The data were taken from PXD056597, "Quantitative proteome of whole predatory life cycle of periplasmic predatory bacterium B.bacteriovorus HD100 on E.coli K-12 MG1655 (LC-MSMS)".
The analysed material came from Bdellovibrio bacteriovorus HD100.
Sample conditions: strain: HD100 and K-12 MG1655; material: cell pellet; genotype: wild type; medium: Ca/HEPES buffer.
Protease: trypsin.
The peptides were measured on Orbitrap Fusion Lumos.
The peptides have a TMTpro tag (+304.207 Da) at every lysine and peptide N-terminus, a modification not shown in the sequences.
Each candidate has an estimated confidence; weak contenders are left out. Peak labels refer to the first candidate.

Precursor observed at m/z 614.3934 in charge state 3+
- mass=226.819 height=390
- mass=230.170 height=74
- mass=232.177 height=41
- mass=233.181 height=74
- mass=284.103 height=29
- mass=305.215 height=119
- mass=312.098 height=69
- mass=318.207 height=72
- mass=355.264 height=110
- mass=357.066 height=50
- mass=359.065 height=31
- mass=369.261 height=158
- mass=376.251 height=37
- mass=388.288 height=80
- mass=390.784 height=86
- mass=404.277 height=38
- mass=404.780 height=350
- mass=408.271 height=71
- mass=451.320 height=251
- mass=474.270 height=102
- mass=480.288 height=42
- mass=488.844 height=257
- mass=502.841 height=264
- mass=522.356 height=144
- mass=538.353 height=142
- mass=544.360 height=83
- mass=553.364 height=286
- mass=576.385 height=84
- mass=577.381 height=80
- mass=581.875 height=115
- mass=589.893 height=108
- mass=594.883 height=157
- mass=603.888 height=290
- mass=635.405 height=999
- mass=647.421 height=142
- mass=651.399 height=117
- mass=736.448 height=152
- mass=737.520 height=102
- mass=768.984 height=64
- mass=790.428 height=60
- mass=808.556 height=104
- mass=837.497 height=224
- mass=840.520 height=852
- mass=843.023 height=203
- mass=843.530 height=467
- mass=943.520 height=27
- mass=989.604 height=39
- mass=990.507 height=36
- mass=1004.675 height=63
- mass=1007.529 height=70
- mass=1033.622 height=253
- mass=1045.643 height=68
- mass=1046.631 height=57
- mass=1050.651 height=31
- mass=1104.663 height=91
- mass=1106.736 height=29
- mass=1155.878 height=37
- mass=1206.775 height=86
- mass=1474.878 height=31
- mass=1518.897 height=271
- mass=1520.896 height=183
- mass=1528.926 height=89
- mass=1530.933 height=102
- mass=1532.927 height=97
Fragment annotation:
mz,ion
451.320,y1 +K
538.353,y2 +S
635.405,y3 +P
318.207,y3 2+
736.448,y4 +T
837.497,y5 +T
1033.622,y7 +PV
1104.663,y8 +A
737.520,b1 +K
369.261,b1 2+
808.556,b2 +A
404.780,b2 2+
1004.675,b4 +PV
502.841,b4 2+
553.364,b5 2+ +T
1206.775,b6 +T
603.888,b6 2+
544.360,b5-H2O 2+
594.883,b6-H2O 2+
305.215,intact tag
ID: KAPVTTPSK
Confidence: 0.99
Precursor error: -1.1 ppm
Matched intensity: 45%
Protein: Lipoprotein (Bd3199, Q6MIF9)
Residues the ladder does not order: P3-V4